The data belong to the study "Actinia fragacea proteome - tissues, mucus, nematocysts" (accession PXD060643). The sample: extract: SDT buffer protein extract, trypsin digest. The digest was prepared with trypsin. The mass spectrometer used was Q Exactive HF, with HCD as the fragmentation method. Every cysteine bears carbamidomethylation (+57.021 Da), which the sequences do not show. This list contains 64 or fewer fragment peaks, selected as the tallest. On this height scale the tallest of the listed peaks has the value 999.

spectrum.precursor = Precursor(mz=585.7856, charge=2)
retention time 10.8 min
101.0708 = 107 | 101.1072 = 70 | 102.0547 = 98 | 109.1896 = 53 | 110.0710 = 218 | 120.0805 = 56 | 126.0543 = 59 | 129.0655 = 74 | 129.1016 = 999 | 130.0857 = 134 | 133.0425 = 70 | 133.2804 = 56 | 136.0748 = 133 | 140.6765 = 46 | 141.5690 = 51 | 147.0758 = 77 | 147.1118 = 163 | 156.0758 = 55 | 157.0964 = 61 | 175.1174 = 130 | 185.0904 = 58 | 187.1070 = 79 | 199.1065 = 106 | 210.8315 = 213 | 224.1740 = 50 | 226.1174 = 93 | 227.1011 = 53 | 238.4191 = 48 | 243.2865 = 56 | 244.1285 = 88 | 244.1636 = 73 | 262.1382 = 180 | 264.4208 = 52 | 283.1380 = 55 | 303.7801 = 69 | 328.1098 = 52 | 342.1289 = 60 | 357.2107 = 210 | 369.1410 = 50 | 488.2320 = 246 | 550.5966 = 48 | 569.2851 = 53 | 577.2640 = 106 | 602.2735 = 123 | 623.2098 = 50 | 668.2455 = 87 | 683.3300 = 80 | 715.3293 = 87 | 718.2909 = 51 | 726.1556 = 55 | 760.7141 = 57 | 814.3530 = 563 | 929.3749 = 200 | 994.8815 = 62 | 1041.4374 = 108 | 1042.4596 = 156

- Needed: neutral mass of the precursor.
  Result 1169.557 Da; calc: (m/z − 1.00728) × 2.

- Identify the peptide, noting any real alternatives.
  KLDPDNPEDK 0.99

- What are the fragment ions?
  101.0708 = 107 ? | 101.1072 = 70 a1 | 102.0547 = 98 Imm-E | 109.1896 = 53 ? | 110.0710 = 218 ? | 120.0805 = 56 ? | 126.0543 = 59 ? | 129.0655 = 74 ? | 129.1016 = 999 y1-H2O | 130.0857 = 134 y1-NH3 | 133.0425 = 70 ? | 133.2804 = 56 ? | 136.0748 = 133 ? | 140.6765 = 46 ? | 141.5690 = 51 ? | 147.0758 = 77 ? | 147.1118 = 163 y1 | 156.0758 = 55 ? | 157.0964 = 61 ? | 175.1174 = 130 ? | 185.0904 = 58 ? | 187.1070 = 79 ? | 199.1065 = 106 ? | 210.8315 = 213 ? | 224.1740 = 50 b2-H2O | 226.1174 = 93 ? | 227.1011 = 53 ? | 238.4191 = 48 ? | 243.2865 = 56 ? | 244.1285 = 88 y2-H2O | 244.1636 = 73 ? | 262.1382 = 180 y2 | 264.4208 = 52 ? | 283.1380 = 55 ? | 303.7801 = 69 ? | 328.1098 = 52 internal DPD | 342.1289 = 60 internal PED | 357.2107 = 210 b3 | 369.1410 = 50 ? | 488.2320 = 246 y4 | 550.5966 = 48 ? | 569.2851 = 53 b5 | 577.2640 = 106 precursor-NH3 2+ | 602.2735 = 123 y5 | 623.2098 = 50 ? | 668.2455 = 87 internal PDNPED | 683.3300 = 80 b6 | 715.3293 = 87 ? | 718.2909 = 51 ? | 726.1556 = 55 ? | 760.7141 = 57 ? | 814.3530 = 563 y7 | 929.3749 = 200 y8 | 994.8815 = 62 ? | 1041.4374 = 108 ? | 1042.4596 = 156 y9

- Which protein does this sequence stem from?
  Elongation factor 1-gamma (LOC116295945, A0A6P8HTP2, Actinia tenebrosa), residues 383 to 392.